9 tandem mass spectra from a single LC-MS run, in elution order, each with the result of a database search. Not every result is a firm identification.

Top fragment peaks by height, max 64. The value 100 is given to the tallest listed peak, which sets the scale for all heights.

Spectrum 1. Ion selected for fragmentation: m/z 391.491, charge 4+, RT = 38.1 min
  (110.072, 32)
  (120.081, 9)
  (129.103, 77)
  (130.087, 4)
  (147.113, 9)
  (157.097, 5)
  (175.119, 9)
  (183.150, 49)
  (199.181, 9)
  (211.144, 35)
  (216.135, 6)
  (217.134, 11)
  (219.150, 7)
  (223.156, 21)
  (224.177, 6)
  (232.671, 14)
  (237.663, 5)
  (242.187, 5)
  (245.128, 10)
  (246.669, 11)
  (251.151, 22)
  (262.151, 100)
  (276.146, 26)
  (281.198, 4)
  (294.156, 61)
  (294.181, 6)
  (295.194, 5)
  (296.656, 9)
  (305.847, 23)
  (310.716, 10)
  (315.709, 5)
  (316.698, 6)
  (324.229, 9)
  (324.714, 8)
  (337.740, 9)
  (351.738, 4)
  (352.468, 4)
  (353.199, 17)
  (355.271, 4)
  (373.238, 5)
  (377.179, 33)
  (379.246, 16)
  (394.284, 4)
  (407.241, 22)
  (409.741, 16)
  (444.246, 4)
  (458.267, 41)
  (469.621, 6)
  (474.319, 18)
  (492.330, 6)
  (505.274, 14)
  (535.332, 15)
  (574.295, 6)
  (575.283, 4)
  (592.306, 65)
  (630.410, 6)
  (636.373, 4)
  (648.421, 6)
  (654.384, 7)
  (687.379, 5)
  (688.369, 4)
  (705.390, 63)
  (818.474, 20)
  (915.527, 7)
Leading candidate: GVHIKLPLLSKDSR (near certain)
What each peak is: 262.151 [y2], 129.103 [a2], 592.306 [y5], 705.390 [y6], 294.156 [b3], 183.150 [int LP-CO], 458.267 [y8²⁺], 211.144 [int LP], 377.179 [y3], 110.072 [imm(H)], 276.146 [b3-H2O], 305.847 [y8³⁺], 407.241 [b4], 251.151 [int HI], 223.156 [int HI-CO], 818.474 [y7], 353.199 [y6²⁺], 409.741 [y7²⁺], 379.246 [a4], 535.332 [b5], 505.274 [y4], 245.128 [y2-NH3], 175.119 [y1], 296.656 [y5²⁺], 324.229 [int LPL], 324.714 [b6²⁺], 915.527 [y8], 654.384 [int PLLSKD], 492.330 [int HIKL], 648.421 [b6], 630.410 [b6-H2O], 469.621 [y12³⁺], 216.135 [int SK], 574.295 [y5-H2O], 315.709 [b6-H2O²⁺], 373.238 [b7²⁺], 242.187 [int IK], 157.097 [b2], 687.379 [y6-H2O], 688.369 [y6-NH3], 575.283 [y5-NH3], 444.246 [int LSKD], 352.468 [y12⁴⁺], 355.271 [int IKL]

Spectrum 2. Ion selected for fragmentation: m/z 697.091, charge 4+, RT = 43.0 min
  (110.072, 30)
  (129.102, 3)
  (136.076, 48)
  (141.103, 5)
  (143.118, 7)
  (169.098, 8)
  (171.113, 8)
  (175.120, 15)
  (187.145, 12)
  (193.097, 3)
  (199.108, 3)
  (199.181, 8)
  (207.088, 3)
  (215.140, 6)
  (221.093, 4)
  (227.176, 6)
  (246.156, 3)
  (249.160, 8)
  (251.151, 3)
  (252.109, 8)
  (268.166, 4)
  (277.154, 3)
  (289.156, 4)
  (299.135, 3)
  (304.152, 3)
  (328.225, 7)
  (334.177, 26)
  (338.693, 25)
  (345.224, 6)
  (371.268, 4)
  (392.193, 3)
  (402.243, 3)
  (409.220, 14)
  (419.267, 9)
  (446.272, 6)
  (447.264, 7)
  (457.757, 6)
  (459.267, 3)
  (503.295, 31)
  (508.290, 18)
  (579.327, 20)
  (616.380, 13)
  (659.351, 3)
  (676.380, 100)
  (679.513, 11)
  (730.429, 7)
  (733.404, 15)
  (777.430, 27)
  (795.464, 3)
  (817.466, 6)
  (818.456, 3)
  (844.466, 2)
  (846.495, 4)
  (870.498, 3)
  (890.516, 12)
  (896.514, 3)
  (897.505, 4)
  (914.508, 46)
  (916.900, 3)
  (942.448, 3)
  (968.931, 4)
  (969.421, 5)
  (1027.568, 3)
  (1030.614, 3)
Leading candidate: (ac)-EYPDLRKHNNC(cam)MASHLTPAVYAR (very likely)
What each peak is: 676.380 [y6], 136.076 [imm(Y)], 110.072 [imm(H)], 777.430 [y7], 334.177 [int AVY], 338.693 [y6²⁺], 579.327 [y5], 508.290 [y4], 175.120 [y1], 409.220 [y3], 890.516 [y8], 187.145 [int LT-CO], 171.113 [int AV], 252.109 [int HN], 169.098 [int PA], 143.118 [int AV-CO], 215.140 [int LT], 141.103 [int PA-CO], 268.166 [int PAV], 392.193 [y3-NH3], 1027.568 [y9], 251.151 [int HL], 659.351 [y6-NH3], 199.108 [int TP], 246.156 [y2]

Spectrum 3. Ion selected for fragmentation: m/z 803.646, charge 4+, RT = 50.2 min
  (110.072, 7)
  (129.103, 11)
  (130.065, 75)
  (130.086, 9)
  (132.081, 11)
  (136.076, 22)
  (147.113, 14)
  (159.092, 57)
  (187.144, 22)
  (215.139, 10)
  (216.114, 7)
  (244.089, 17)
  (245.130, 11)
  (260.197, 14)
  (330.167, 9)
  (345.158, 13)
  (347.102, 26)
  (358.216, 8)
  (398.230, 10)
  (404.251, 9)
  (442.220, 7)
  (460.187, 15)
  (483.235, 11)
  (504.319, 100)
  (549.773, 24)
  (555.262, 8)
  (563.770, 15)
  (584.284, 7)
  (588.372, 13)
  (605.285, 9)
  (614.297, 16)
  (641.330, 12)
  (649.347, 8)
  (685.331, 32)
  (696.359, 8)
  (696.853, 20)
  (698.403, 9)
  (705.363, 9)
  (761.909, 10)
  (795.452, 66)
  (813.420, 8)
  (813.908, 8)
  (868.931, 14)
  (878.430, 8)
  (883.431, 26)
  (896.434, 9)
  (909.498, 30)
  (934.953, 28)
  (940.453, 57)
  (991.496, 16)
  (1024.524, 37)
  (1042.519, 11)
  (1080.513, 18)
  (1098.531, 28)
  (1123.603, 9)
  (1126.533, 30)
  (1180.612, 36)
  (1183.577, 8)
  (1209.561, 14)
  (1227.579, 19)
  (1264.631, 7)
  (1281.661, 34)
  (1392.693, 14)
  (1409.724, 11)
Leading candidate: (ac)-RNKVTPNGYTLDQC(cam)IQTGVDNPGHPFIK (very likely)
What each peak is: 504.319 [y4], 795.452 [y7], 1024.524 [y9], 1180.612 [y11], 1281.661 [y12], 909.498 [b8], 136.076 [imm(Y)], 696.853 [y13-NH3²⁺], 260.197 [y2], 147.113 [y1], 1392.693 [y13-NH3], 641.330 [y12²⁺], 1409.724 [y13], 129.103 [y1-H2O], 398.230 [y7²⁺], 761.909 [y14²⁺], 698.403 [y6], 330.167 [int TLD], 705.363 [y13²⁺], 130.086 [y1-NH3], 358.216 [int PFI], 696.359 [y13-H2O²⁺], 649.347 [int PGHPFI], 110.072 [imm(H)], 1264.631 [y12-NH3]

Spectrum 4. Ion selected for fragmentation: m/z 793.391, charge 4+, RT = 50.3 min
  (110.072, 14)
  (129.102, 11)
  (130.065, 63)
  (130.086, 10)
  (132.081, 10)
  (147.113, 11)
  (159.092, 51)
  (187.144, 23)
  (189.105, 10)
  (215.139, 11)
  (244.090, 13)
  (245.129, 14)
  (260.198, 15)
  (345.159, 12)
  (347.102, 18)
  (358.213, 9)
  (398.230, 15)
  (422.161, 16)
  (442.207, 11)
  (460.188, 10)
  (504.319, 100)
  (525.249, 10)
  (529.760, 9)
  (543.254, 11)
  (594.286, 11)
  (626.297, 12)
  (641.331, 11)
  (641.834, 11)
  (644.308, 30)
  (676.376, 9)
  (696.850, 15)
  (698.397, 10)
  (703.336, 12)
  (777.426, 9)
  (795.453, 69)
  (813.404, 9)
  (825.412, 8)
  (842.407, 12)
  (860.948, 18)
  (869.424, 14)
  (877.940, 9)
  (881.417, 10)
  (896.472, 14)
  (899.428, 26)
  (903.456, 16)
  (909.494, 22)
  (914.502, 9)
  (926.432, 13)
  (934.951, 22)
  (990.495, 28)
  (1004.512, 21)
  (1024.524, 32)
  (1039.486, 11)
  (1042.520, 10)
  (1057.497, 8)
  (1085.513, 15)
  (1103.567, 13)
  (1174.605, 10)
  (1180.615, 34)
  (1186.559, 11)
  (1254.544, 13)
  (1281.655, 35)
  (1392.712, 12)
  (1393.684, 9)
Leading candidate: RNKVTPN(deam)GYTLDQC(cam)IQTGVDNPGHPFIK (toss-up); else RNKVTPNGYTLDQC(cam)IQ(deam)TGVDNPGHPFIK (long shot); else RN(deam)KVTPNGYTLDQC(cam)IQTGVDNPGHPFIK (long shot); else RNKVTPNGYTLDQ(deam)C(cam)IQTGVDNPGHPFIK (long shot)
The peaks do not settle the modification site.
What each peak is (best match): 504.319 [y4], 795.453 [y7], 1281.655 [y12], 1180.615 [y11], 1024.524 [y9], 909.494 [y8], 398.230 [y7²⁺], 696.850 [y13-NH3²⁺], 260.198 [y2], 110.072 [imm(H)], 129.102 [y1-H2O], 641.834 [y12²⁺+i], 641.331 [y12²⁺], 147.113 [y1], 130.086 [y1-NH3], 698.397 [y6], 358.213 [int PFI]

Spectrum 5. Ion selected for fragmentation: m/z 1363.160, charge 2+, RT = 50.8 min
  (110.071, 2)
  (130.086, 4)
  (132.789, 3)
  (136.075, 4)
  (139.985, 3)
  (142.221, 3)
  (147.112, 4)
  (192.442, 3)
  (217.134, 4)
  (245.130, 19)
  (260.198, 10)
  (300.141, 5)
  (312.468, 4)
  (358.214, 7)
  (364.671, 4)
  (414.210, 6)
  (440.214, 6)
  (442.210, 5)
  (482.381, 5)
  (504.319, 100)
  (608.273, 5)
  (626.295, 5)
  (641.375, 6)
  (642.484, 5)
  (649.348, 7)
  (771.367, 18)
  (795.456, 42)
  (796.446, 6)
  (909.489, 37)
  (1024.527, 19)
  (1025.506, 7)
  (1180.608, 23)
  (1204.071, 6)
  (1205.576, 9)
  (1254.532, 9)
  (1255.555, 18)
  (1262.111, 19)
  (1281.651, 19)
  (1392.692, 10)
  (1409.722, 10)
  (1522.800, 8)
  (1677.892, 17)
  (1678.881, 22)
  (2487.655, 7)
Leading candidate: (carb)-TPTGWTLDQC(cam)IQTGVDNPGHPFIK (very likely)
What each peak is: 504.319 [y4], 795.456 [y7], 909.489 [y8], 1180.608 [y11], 1024.527 [y9], 1281.651 [y12], 245.130 [int PF], 1392.692 [y13-NH3], 1409.722 [y13], 260.198 [y2], 1522.800 [y14], 649.348 [int PGHPFI], 358.214 [int PFI], 641.375 [y5], 442.210 [int PTGW], 130.086 [y1-NH3], 217.134 [int PF-CO], 147.112 [y1], 110.071 [imm(H)]

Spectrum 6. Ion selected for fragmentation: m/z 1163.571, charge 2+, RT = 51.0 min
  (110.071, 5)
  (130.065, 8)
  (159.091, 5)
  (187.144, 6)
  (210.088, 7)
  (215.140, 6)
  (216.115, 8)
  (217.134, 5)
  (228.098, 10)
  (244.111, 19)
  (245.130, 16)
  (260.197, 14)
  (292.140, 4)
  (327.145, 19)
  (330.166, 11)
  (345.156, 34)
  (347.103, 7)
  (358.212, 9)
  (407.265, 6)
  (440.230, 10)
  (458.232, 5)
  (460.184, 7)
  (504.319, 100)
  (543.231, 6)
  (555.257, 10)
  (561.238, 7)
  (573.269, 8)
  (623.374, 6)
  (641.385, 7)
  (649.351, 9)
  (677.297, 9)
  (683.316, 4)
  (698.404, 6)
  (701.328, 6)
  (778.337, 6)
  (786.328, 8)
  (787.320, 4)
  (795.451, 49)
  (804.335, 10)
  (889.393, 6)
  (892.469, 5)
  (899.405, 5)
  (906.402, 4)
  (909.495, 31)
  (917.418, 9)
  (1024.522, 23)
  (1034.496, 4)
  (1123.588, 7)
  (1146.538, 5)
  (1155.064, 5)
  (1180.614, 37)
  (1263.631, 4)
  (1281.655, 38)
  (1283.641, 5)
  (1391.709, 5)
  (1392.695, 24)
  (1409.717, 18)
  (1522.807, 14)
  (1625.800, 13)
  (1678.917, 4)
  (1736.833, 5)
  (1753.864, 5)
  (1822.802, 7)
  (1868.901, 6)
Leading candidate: WTLDQC(cam)IQTGVDNPGHPFIK (near certain)
What each peak is: 504.319 [y4], 795.451 [y7], 1281.655 [y12], 1180.614 [y11], 909.495 [y8], 1392.695 [y13-NH3], 1024.522 [y9], 1409.717 [y13], 245.130 [int PF], 260.197 [y2], 1522.807 [y14], 330.166 [int TLD], 804.335 [b6], 649.351 [int PGHPFI], 358.212 [int PFI], 917.418 [b7], 786.328 [b6-H2O], 1822.802 [b16], 641.385 [y5], 1123.588 [y10], 698.404 [y6], 215.140 [int TL], 407.265 [y3], 187.144 [int TL-CO], 899.405 [b7-H2O], 1391.709 [y13-H2O], 159.091 [imm(W)], 1146.538 [b9], 1155.064 [prec-NH3²⁺], 217.134 [int PF-CO], 892.469 [y8-NH3], 110.071 [imm(H)], 292.140 [int PGH]

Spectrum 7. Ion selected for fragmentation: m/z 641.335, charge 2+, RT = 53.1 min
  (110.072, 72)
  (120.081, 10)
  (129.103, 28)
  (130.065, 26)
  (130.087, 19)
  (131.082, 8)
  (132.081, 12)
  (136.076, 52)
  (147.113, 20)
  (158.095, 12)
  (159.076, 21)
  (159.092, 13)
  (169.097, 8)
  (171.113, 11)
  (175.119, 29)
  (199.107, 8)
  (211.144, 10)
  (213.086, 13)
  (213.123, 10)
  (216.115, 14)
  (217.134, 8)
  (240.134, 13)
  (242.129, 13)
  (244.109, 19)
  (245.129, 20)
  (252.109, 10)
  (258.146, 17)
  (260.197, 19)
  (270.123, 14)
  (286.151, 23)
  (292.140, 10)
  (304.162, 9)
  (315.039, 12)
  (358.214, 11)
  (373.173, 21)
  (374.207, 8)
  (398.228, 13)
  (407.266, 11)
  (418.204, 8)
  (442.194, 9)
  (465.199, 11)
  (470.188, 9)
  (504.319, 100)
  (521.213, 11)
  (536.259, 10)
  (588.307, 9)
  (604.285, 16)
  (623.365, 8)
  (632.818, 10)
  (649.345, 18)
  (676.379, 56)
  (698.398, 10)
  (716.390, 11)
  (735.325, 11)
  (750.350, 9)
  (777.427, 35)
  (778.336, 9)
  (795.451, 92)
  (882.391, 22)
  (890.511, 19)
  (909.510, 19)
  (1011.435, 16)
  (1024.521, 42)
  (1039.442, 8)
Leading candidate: TGVDNPGHPFIK (near certain)
What each peak is: 504.319 [y4], 795.451 [y7], 110.072 [imm(H)], 1024.521 [y9], 129.103 [y1-H2O], 373.173 [b4], 159.076 [b2], 147.113 [y1], 245.129 [int PF], 130.087 [y1-NH3], 260.197 [y2], 649.345 [int PGHPFI], 258.146 [b3], 398.228 [y7²⁺], 240.134 [b3-H2O], 407.266 [y3], 358.214 [int PFI], 632.818 [prec-NH3²⁺], 120.081 [imm(F)], 698.398 [y6], 292.140 [int PGH], 536.259 [int PGHPF], 470.188 [b5-NH3], 217.134 [int PF-CO], 131.082 [a2]

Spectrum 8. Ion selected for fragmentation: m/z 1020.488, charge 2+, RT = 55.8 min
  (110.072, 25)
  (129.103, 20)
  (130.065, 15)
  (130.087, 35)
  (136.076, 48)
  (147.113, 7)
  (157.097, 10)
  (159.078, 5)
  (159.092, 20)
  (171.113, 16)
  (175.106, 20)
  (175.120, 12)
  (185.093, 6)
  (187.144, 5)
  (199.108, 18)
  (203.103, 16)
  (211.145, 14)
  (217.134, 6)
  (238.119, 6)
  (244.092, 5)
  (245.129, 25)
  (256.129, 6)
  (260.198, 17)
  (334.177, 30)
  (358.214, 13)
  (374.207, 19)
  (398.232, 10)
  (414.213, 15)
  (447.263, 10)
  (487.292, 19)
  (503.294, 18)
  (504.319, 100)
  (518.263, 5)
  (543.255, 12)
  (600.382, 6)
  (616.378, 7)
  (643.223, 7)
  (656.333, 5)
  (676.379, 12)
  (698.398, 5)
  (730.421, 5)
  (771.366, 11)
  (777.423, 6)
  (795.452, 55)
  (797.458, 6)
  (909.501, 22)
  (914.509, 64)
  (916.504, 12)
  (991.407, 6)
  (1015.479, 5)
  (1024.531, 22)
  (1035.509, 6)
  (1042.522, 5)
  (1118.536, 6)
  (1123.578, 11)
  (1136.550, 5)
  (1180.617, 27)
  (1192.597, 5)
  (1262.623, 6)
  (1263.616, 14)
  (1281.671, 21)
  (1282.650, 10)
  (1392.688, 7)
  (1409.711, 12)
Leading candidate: LDQC(cam)IQTGVDNPGHPFIK isolated at M+1 (toss-up); else LDQ(deam)C(cam)IQTGVDNPGHPFIK (long shot)
Either deamidation, or the instrument picked a heavier isotope.
What each peak is (best match): 504.319 [y4], 795.452 [y7], 130.087 [y1-NH3], 1180.617 [y11], 110.072 [imm(H)], 1024.531 [y9], 909.501 [y8], 1281.671 [y12], 129.103 [y1-H2O], 487.292 [y4-NH3], 260.198 [y2], 358.214 [int PFI], 1409.711 [y13], 1123.578 [y10], 1392.688 [y13-NH3], 147.113 [y1], 1015.479 [b9], 698.398 [y6]

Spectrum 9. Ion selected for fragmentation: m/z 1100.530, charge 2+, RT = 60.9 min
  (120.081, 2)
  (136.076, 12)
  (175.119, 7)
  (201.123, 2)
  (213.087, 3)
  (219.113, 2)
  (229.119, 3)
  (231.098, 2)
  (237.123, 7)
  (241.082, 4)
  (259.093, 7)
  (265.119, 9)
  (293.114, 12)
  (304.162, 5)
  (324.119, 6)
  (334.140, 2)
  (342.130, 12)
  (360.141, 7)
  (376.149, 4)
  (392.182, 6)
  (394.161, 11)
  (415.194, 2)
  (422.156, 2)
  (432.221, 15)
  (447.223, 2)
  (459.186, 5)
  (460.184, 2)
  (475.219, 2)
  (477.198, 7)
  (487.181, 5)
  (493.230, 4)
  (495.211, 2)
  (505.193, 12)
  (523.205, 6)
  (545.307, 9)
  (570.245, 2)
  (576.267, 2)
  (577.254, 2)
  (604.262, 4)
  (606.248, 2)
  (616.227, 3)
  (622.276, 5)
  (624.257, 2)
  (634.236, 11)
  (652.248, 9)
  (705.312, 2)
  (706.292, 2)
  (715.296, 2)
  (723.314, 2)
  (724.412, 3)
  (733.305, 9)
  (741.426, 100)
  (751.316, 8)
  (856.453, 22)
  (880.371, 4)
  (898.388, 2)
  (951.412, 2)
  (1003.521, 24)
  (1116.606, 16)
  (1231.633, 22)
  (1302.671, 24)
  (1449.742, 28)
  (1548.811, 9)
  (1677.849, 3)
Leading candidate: EETYEVFADLFDPVIQER (near certain)
What each peak is: 741.426 [y6], 1449.742 [y12], 1003.521 [y8], 1302.671 [y11], 856.453 [y7], 1231.633 [y10], 1116.606 [y9], 432.221 [y3], 293.114 [int YE], 505.193 [b4-H2O], 136.076 [imm(Y)], 342.130 [b3-H2O], 394.161 [int ETY], 634.236 [b5-H2O], 1548.811 [y13], 652.248 [b5], 733.305 [b6-H2O], 545.307 [y4], 265.119 [int TY], 751.316 [b6], 360.141 [b3], 175.119 [y1], 259.093 [b2], 237.123 [int TY-CO], 392.182 [int YEV], 523.205 [b4], 304.162 [y2], 241.082 [b2-H2O], 493.230 [int TYEV], 376.149 [int ETY-H2O], 880.371 [b7-H2O], 1677.849 [y14], 229.119 [int EV], 213.087 [int DP], 201.123 [int EV-CO], 231.098 [a2], 447.223 [int EVFA], 120.081 [imm(F)], 898.388 [b7], 334.140 [int FAD], 415.194 [y3-NH3], 495.211 [a4], 951.412 [b8-H2O], 219.113 [int FA]

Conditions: Sample origin: Homo sapiens. Method used for fragmentation: HCD.